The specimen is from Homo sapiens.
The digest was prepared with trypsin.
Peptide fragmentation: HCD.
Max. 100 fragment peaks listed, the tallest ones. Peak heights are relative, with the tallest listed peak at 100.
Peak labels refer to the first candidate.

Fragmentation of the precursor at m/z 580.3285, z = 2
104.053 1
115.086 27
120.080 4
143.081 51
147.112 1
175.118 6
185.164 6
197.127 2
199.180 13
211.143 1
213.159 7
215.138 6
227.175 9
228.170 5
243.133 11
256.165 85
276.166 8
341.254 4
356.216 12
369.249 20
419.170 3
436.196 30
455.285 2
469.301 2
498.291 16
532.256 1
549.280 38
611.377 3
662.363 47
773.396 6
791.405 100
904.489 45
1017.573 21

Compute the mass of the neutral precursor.
By the relation M = (m/z − 1.00728) × 2, M is 1158.642 Da.

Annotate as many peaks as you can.
* 175.12 = y1
* 276.17 = y2
* 436.20 = y3
* 549.28 = y4
* 662.36 = y5
* 791.41 = y6
* 904.49 = y7
* 1017.57 = y8
* 143.08 = b1
* 256.17 = b2
* 369.25 = b3
* 498.29 = b4
* 611.38 = b5
* 419.17 = y3-NH3
* 532.26 = y4-NH3
* 773.40 = y6-H2O
* 115.09 = a1
* 228.17 = a2
* 341.25 = a3
* 199.18 = int. LI-CO
* 215.14 = int. IE-CO
* 227.18 = int. LI
* 243.13 = int. IE
* 356.22 = int. LIE
* 469.30 = int. LIEI

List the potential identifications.
(carb)-VLIEILC(cam)TR
Posterior probability: 99%
Competing matches: none